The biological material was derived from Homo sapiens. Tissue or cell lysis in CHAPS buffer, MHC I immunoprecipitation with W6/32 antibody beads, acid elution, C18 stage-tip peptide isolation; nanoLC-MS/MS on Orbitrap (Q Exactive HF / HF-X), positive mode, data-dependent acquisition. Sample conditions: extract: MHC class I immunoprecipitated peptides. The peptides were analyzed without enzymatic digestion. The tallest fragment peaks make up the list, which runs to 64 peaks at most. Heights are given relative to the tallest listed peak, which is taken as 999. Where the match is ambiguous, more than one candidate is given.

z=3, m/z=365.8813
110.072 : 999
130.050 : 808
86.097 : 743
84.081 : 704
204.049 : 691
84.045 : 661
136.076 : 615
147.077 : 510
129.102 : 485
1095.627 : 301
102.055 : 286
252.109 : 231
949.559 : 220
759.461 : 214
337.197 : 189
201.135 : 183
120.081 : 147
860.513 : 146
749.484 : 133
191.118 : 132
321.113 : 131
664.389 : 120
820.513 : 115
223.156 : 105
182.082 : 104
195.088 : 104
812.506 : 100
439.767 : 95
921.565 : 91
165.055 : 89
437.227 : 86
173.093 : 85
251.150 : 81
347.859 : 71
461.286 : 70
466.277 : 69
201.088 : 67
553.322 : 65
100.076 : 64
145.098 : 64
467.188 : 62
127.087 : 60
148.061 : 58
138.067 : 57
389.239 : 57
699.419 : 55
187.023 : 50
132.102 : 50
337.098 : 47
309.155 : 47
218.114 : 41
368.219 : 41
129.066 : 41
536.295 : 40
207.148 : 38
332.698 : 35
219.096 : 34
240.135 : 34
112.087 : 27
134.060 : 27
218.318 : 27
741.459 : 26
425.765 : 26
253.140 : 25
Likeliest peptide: HLREKITAQ (99%)
Chemical formula: C47H82N16O14; Monoisotopic mass: 1094.6196 Da; Explained intensity: 58%; Bond coverage: 6 of 8; From protein: DNA-dependent protein kinase catalytic subunit (PRKDC, P78527); Precursor neutral mass: 1094.622 Da; Order not shown by the fragments: H1-L2, R3-E4
Matched peaks:
y1	147.077
y2	218.114
b2	251.150
b4	536.295
b5	664.389
b5++	332.698
b6++	389.239
b7++	439.767
b8	949.559
y1-H2O	129.066
y1-NH3	130.050
y2-NH3	201.088
b6-H2O	759.461
b7-H2O	860.513
b8-H2O++	466.277
a2	223.156
a8	921.565
parent	1095.627
imm. E-H2O	84.045
imm. K-NH3	84.081
imm. L/I	86.097
imm. E	102.055
imm. H	110.072
imm. R-NH3	112.087